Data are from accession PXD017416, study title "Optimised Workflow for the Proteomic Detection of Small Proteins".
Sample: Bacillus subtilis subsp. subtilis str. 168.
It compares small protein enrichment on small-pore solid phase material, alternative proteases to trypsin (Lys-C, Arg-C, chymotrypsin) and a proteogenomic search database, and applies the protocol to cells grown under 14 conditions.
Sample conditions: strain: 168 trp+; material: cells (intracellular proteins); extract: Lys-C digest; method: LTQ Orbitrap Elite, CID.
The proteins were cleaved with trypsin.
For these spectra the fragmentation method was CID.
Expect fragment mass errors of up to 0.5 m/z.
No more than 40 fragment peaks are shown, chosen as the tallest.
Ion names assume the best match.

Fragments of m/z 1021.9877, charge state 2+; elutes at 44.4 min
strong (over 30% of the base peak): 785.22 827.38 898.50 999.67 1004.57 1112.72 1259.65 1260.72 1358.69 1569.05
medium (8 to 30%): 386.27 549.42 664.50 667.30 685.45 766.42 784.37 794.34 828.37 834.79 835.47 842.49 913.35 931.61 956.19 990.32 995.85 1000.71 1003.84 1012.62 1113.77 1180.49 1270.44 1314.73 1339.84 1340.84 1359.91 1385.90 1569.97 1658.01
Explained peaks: y4 at 386.27; y5 at 549.42; y6 at 664.50; b6-18 at 667.30; b6 at 685.45; b7-18 at 766.42; b7 at 784.37; y14^2+ at 785.22; y7 at 827.38; y7 M+1 at 828.37; y8 at 898.50; b8-18 at 913.35; b8 at 931.61; y9 at 999.67; y9 M+1 at 1000.71; y10 at 1112.72; y10 M+1 at 1113.77; y11 at 1259.65; y11 M+1 at 1260.72; y12 at 1358.69; y14 at 1569.05; y14 M+1 at 1569.97; b14 at 1658.01
Proposed peptides:
1. ESEEPIVM(+15.99)LTAYDYPAAK, 0.99
Elemental formula: C91H139N19O32S | Calculated monoisotopic mass: 2041.9554 Da | Share of listed intensity explained: 71% | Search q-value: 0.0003